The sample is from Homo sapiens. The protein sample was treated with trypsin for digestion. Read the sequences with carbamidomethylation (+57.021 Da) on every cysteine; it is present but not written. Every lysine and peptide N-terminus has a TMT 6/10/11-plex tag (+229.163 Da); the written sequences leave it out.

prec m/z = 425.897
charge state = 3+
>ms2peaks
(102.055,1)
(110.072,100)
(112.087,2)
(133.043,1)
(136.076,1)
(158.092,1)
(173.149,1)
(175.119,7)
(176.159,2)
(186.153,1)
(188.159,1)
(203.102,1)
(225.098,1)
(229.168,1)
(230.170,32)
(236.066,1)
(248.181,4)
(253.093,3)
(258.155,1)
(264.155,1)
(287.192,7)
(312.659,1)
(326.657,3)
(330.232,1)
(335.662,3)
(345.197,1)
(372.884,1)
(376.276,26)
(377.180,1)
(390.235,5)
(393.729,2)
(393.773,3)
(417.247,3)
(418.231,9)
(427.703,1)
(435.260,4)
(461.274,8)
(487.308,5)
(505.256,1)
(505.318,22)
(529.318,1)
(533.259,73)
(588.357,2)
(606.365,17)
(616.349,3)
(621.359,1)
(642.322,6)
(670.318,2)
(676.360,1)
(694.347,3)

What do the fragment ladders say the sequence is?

The precursor ion (m/z 425.897, charge 3+) has a neutral mass of 1274.669 Da.

y series (read from the C-terminus; start 19.018, water plus a proton):
y1 376.276: +357.258 = K(+229.16)
y2 505.318: +129.042 = E
y3 606.365: +101.047 = T
Last y ion to whole peptide (MH+): 669.31 = an unassigned stretch

b ions read from the N-terminal end; the starting point is a proton (1.007):
b1 287.192: +286.185 = G with the terminal +229.16
b2 418.231: +131.039 = M
b3 533.259: +115.028 = D
b4 670.318: +137.059 = H
Gap from the last b ion to MH+ - H2O: 587.35 = an unassigned stretch

So the match is GMDHTEK, and its mass works out to 1274.669 Da.

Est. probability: 0.99
Labelled peaks: y1 at 376.276; y2 at 505.318; y3 at 606.365; b1 at 287.192; b2 at 418.231; b3 at 533.259; b4 at 670.318; b4^2 at 335.662; y2-18 at 487.308; y3-18 at 588.357; b4-18^2 at 326.657; b5-18^2 at 377.180; a2 at 390.235; a4 at 642.322; internal DH-28 at 225.098; internal DH at 253.093; imm. E at 102.055; imm. H at 110.072; intact tag at 230.170